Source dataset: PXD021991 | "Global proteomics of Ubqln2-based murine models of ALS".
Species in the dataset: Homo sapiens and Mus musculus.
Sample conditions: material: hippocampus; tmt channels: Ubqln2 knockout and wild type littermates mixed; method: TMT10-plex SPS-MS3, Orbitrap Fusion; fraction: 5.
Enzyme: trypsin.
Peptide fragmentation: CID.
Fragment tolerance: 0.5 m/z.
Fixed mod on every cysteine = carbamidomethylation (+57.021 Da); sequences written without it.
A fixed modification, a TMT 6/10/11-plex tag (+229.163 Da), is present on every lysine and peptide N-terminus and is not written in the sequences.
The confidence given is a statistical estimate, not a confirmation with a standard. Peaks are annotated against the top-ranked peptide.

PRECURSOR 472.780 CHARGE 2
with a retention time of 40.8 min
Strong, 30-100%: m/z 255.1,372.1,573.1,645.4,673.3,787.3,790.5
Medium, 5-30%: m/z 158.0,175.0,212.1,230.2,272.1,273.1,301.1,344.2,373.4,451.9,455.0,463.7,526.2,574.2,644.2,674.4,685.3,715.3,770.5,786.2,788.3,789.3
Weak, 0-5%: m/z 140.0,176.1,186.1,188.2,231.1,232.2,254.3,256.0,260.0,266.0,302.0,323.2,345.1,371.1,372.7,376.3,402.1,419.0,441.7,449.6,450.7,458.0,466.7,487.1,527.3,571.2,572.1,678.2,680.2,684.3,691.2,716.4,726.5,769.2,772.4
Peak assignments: 175.0 y1 +R; 272.1 y2 +P; 419.0 y3 +F; 573.1 y5 +PG; 644.2 y6 +A; 301.1 b1 +A; 372.1 b2 +A; 526.2 b4 +PG; 673.3 b5 +F; 770.5 b6 +P; 158.0 y1-NH3; 255.1 y2-NH3; 402.1 y3-NH3; 344.2 a2; 463.7 parent-H2O++; 527.3 b4 M+1; 574.2 y5 M+1; 674.4 b5 M+1
Candidates, best first: {"AAPGFPR": "90%"}
Modified residues: only the fixed ones
Molecular formula: C41[13C]4H70N11[15N]O10
Calculated monoisotopic mass: 943.5442 Da
Explained intensity: 52%
Bonds covered: 5 of 6
Protein's organism: Mus musculus
Order not shown by the fragments: P3-G4